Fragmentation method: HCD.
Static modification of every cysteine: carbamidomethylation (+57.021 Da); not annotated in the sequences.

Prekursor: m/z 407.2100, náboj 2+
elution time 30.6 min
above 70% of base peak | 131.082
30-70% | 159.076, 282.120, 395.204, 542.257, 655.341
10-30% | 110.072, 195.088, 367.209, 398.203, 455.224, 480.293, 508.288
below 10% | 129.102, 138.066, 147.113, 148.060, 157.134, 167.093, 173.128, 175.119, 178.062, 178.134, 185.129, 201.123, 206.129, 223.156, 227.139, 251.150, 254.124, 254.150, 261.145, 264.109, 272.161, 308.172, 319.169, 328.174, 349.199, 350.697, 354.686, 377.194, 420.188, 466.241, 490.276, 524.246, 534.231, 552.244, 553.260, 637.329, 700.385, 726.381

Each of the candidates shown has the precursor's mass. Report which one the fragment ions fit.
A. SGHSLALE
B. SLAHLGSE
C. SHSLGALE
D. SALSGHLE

Answer: D, SALSGHLE. Looking at matched b and y ions, we get 4 for A, 5 for B, 3 for C and 10 for D.

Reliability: 99%
Peak assignments:
mz,ion
148.060,y1
261.145,y2
398.203,y3
455.224,y4
542.257,y5
655.341,y6
328.174,y6²⁺
726.381,y7
159.076,b2
272.161,b3
524.246,y5-H2O
637.329,y6-H2O
319.169,y6-H2O²⁺
354.686,y7-H2O²⁺
254.150,b3-H2O
131.082,a2
157.134,int(AL-CO)
167.093,int(GH-CO)
173.128,int(LS-CO)
185.129,int(AL)
195.088,int(GH)
201.123,int(LS)
223.156,int(HL-CO)
251.150,int(HL)
264.109,int(SGH-H2O)
282.120,int(SGH)
308.172,int(GHL)
395.204,int(LSGH)
110.072,immonium H